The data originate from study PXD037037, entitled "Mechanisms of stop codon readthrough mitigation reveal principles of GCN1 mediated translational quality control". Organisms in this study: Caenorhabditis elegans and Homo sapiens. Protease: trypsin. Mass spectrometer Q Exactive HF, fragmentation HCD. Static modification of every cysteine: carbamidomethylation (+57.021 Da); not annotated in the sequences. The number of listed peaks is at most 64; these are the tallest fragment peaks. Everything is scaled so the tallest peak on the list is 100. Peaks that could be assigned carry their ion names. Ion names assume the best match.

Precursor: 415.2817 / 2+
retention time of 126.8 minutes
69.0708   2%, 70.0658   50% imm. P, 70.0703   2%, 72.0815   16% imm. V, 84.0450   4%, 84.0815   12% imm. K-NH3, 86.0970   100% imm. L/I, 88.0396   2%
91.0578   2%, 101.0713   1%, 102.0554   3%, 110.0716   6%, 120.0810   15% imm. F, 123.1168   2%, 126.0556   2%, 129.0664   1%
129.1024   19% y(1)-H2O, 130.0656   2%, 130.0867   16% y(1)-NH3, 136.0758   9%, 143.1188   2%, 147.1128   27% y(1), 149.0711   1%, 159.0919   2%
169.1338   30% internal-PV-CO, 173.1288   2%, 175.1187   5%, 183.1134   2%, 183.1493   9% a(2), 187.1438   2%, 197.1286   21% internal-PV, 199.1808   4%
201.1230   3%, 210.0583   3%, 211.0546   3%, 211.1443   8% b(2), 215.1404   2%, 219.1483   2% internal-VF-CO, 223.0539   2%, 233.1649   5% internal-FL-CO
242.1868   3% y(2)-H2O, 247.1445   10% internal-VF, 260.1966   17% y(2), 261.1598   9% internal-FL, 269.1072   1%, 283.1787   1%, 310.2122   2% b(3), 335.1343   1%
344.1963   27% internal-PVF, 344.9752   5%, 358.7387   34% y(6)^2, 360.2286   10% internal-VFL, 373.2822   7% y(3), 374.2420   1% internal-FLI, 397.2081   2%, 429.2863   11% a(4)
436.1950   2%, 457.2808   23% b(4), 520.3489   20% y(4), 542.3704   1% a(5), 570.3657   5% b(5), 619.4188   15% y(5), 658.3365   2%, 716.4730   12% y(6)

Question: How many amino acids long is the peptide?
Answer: A total of 7 residues.

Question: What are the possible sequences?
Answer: LPVFLIK
Match confidence: confident, 99%

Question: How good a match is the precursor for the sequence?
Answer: Computed m/z 415.2809, giving +1.8 ppm error.

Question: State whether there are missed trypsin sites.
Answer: None present.

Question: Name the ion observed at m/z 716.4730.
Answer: m/z 716.4730: y(6), the last 6 residues (PVFLIK), charge 1+.

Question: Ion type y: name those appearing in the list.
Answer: y1, y2, y3, y4, y5 and y6.